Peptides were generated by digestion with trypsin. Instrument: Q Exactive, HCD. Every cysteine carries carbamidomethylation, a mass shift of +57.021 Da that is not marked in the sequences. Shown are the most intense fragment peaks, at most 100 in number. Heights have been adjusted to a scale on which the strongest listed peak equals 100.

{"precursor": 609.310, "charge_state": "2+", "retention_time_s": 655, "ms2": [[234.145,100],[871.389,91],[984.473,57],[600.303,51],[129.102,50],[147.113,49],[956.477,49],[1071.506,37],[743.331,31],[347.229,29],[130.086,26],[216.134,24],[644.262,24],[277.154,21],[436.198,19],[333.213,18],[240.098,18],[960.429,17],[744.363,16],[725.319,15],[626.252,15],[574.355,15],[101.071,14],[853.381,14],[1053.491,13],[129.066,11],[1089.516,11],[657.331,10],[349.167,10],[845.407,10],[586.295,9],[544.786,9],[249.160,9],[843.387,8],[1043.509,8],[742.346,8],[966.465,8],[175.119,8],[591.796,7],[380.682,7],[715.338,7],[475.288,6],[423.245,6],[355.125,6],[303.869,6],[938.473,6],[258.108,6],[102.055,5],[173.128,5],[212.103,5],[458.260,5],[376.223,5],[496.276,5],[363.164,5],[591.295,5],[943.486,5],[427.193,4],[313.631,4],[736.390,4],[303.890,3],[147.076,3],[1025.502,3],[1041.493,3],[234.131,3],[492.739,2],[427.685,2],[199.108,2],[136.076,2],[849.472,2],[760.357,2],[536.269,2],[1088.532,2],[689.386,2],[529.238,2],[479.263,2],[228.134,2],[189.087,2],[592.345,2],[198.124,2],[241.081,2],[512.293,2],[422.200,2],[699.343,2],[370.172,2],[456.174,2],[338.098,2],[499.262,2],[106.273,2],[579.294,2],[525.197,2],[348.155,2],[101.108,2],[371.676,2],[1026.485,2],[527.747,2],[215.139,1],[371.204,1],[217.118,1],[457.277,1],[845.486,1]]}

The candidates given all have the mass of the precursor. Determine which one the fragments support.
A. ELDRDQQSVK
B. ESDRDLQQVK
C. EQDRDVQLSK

It is C, EQDRDVQLSK. Matched b and y ions stand at 4 for A, 3 for B and 18 for C.

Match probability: 99%
Fragment ions: 101.07 (Q immonium), 101.11 (K immonium), 102.06 (a1), 129.10 (y1-H2O), 130.09 (y1-NH3), 147.11 (y1), 216.13 (y2-H2O), 217.12 (y2-NH3), 228.13 (internal-VQ), 234.15 (y2), 240.10 (b2-H2O), 241.08 (b2-NH3), 258.11 (b2), 313.63 (b5-H2O++), 347.23 (y3), 355.13 (b3-H2O), 363.16 (b6-H2O++), 371.20 (internal-RDV), 423.25 (y7++), 427.19 (b7-H2O++), 427.69 (b7-NH3++), 436.20 (b7++), 457.28 (y4-H2O), 458.26 (y4-NH3), 475.29 (y4), 492.74 (b8++), 499.26 (internal-RDVQ), 527.75 (b9-NH3++), 529.24 (b4), 536.27 (y9-NH3++), 544.79 (y9++), 574.36 (y5), 600.30 (p-H2O++), 626.25 (b5-H2O), 644.26 (b5), 689.39 (y6), 715.34 (a6), 725.32 (b6-H2O), 743.33 (b6), 845.49 (y7), 853.38 (b7-H2O), 871.39 (b7), 943.49 (y8-NH3), 956.48 (a8), 966.47 (b8-H2O), 984.47 (b8), 1043.51 (a9), 1053.49 (b9-H2O), 1071.51 (b9)